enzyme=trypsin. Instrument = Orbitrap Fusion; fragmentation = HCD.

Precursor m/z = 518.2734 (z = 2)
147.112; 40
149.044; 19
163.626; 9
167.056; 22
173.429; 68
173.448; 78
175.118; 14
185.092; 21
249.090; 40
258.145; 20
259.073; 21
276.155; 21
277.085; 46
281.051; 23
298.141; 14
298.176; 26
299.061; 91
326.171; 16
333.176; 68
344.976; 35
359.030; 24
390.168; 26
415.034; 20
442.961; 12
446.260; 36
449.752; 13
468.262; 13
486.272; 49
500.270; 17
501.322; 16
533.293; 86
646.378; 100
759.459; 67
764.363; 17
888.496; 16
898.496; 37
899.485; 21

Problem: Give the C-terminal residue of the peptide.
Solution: Lysine (K).

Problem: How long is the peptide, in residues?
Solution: A total of 9 residues.

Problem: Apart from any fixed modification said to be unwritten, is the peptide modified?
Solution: Yes. On the peptide: oxidation on M1.

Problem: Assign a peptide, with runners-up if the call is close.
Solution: M(+15.99)EILSLGEK, secure

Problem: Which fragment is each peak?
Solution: y6 at 646.378; y5 at 533.293; y3 at 333.176; y7 at 759.459; prec-CH4SO++ at 486.272; b2 at 277.085; y1 at 147.112; a2 at 249.090; y4 at 446.260; b3 at 390.168; b2-H2O at 259.073; y2 at 276.155; y2-H2O at 258.145; b3-CH4SO at 326.171; y8 at 888.496

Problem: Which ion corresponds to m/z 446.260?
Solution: The peak at m/z 446.260 is y4: the last 4 residues (LGEK), charge 1+.

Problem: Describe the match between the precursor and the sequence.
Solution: Calculation gives m/z 518.2732, hence an error of +0.4 ppm.

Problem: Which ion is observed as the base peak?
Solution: m/z 646.378, ion y6, the last 6 residues (LSLGEK), charge 1+.

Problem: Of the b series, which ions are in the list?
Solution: b2 and b3.